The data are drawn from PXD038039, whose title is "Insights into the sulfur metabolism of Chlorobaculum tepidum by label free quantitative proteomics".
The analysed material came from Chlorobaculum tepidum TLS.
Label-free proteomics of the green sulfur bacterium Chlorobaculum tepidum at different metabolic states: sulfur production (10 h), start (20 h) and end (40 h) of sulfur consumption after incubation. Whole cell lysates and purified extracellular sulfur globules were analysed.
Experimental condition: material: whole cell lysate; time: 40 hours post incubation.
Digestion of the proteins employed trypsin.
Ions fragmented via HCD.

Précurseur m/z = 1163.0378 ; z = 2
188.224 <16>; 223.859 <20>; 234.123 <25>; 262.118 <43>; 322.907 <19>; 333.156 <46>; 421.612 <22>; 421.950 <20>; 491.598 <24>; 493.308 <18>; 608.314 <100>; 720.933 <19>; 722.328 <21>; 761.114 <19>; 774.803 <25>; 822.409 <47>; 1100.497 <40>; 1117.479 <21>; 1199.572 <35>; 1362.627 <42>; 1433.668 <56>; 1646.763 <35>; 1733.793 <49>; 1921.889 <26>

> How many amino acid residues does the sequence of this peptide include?
23 residues long.

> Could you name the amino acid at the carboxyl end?
Arginine [R].

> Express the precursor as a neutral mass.
In daltons, 2324.061, from (m/z − 1.00728) × 2.

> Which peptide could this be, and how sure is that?
* NFAAGMSGGVAYVYDVDGAFTGR (confidence 0.99)

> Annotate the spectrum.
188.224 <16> ?; 223.859 <20> ?; 234.123 <25> a2; 262.118 <43> b2; 322.907 <19> ?; 333.156 <46> b3; 421.612 <22> ?; 421.950 <20> ?; 491.598 <24> ?; 493.308 <18> ?; 608.314 <100> y6; 720.933 <19> ?; 722.328 <21> ?; 761.114 <19> ?; 774.803 <25> ?; 822.409 <47> y8; 1100.497 <40> y10; 1117.479 <21> ?; 1199.572 <35> y11; 1362.627 <42> y12; 1433.668 <56> y13; 1646.763 <35> y16; 1733.793 <49> y17; 1921.889 <26> y19